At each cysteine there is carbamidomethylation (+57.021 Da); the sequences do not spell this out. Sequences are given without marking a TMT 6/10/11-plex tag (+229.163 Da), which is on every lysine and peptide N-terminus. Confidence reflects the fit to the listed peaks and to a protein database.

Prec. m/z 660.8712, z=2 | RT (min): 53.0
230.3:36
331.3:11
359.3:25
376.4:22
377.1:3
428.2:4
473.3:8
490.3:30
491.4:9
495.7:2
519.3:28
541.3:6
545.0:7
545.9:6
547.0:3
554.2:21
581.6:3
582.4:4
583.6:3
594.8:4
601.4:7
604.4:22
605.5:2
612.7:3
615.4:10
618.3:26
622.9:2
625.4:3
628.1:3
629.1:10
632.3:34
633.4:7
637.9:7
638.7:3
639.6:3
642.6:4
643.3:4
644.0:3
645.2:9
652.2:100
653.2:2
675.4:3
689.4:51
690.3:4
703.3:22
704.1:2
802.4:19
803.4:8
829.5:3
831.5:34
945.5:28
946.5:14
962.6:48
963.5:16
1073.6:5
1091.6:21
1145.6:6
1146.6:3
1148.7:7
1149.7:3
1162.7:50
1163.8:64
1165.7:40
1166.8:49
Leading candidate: ECIAQNK
Estimated probability: 99%
Other contenders: n/a
Molecular formula: C50[13C]8H99N13[15N]2O17S; Theoretical neutral mass: 1319.7273 Da; Precursor mass error: +0.4 ppm; Explained intensity: 56%; Bond coverage: 6 of 6; From protein: V-type proton ATPase subunit (PAPYR_3653, A0ABQ8UM46); Location: 375-381; Observed mass: 1319.728 Da; Peptide ends: one end was not made by the enzyme; Order not shown by the fragments: none
Interpreted peaks:
mz,ion
331.3,a1
359.3,b1
376.4,y1
490.3,y2
519.3,b2
601.4,y3-17
604.4,a3
618.3,y3
632.3,b3
633.4,b3 isotope
652.2,precursor-18^2+
675.4,a4
689.4,y4
690.3,y4 isotope
703.3,b4
704.1,b4 isotope
802.4,y5
803.4,y5 isotope
831.5,b5
945.5,b6
946.5,b6 isotope
962.6,y6
963.5,y6 isotope

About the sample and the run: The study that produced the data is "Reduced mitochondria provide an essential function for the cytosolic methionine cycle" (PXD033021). organism=Paratrimastix pyriformis. Sample details: material: cells; tmt channels: differential centrifugation subcellular fractions (LOPIT). Proteolysis was carried out with trypsin. Run on Orbitrap Fusion, fragmented with CID. Fragments were measured at unit resolution, so match them within 0.5 m/z.